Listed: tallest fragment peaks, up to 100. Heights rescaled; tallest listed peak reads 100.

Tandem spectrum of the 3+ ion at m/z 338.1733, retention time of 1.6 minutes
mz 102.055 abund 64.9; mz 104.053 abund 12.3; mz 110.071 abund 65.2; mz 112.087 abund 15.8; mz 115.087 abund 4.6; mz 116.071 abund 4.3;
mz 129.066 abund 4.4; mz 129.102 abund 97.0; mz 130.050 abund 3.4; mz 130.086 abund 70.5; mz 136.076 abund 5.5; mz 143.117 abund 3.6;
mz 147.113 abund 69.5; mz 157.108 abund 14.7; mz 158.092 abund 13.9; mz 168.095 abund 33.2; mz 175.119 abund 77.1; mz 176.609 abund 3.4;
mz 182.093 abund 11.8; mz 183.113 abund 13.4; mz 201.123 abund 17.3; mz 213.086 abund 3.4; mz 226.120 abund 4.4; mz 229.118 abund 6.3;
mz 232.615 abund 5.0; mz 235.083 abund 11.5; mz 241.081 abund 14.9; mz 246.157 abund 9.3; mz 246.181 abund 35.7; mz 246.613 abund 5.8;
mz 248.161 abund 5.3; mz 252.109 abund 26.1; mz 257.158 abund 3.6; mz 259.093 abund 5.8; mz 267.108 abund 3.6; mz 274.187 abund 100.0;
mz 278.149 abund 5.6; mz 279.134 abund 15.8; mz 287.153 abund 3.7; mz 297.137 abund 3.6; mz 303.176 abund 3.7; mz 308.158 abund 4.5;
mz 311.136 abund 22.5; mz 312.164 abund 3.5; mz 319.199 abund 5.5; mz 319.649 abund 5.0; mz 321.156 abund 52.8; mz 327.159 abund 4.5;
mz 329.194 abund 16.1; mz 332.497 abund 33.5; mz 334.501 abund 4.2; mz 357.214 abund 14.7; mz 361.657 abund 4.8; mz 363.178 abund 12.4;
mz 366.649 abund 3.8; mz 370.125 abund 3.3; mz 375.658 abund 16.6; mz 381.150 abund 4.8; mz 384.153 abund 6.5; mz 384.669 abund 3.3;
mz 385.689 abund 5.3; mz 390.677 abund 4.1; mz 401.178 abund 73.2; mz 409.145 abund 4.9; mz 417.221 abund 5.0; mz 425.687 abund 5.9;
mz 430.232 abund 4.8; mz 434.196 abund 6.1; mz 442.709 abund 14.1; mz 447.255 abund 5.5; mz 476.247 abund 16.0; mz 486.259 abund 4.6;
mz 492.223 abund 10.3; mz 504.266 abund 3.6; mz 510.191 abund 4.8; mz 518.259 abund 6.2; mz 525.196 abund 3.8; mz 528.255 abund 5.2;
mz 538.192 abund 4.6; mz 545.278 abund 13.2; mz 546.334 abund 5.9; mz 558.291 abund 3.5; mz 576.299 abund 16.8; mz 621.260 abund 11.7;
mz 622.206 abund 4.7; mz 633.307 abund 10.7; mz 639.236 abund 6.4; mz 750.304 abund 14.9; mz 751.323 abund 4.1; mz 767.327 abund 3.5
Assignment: KNHEEEVK
How sure: 99%
Next best: none
Formula: C42H69N13O16
Calculated monoisotopic mass: 1011.4985 Da
Explained intensity: 45%
Bond coverage: 7 of 7
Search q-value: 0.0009
Precursor neutral mass: 1011.498 Da
Residues whose order the peaks leave open: none
Peak labels: 147.113: y1+ +K | 246.181: y2+ +V | 504.266: y4+ +EE | 633.307: y5+ +E | 385.689: y6++ +H | 442.709: y7++ +N | 319.649: b5++ | 767.327: b6+ +E | 129.102: y1-H2O+ | 130.086: y1-NH3+ | 357.214: y3-H2O+ | 486.259: y4-H2O+ | 434.196: y7-NH3++ | 226.120: b2-NH3+ | 363.178: b3-NH3+ | 182.093: b3-NH3++ | 492.223: b4-NH3+ | 246.613: b4-NH3++ | 621.260: b5-NH3+ | 311.136: b5-NH3++ | 750.304: b6-NH3+ | 375.658: b6-NH3++ | 332.497: precursor-NH3+++ | 381.150: internal NHE | 510.191: internal NHEE | 525.196: internal HEEE | 102.055: imm(E) | 110.071: imm(H)

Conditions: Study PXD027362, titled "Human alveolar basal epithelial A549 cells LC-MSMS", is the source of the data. The sample was obtained from Homo sapiens. Sample details: strain: A549; material: cell lysate. The enzyme used for digestion was trypsin. The instrument was Q Exactive HF, and the fragmentation method was HCD.